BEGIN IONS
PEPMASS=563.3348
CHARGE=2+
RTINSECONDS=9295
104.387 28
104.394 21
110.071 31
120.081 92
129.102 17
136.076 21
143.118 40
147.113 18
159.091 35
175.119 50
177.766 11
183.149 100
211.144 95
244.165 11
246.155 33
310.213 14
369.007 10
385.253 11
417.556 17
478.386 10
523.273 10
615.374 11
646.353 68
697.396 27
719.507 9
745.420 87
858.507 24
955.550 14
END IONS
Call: AVPLVSLAEAR (0.99)
Mods: none
Elemental formula: C50H88N14O15
Monoisotopic mass: 1124.6554 Da
Mass error: -0.3 ppm
Share of listed intensity explained: 36%
Bond coverage: 6 of 10
Species: Bordetella bronchiseptica
Peak assignments: 745.42 = y7+; 646.35 = y6+; 175.12 = y1+; 143.12 = a2+; 246.16 = y2+; 858.51 = y8+; 310.21 = int VPL; 955.55 = y9+

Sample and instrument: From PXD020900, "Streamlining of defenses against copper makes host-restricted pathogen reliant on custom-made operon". Organism(s): Bordetella bronchiseptica. Sample details: material: cells; medium: Stainer-Scholte medium. The digesting enzyme was trypsin. The mass spectrometer used for acquisition was Q Exactive.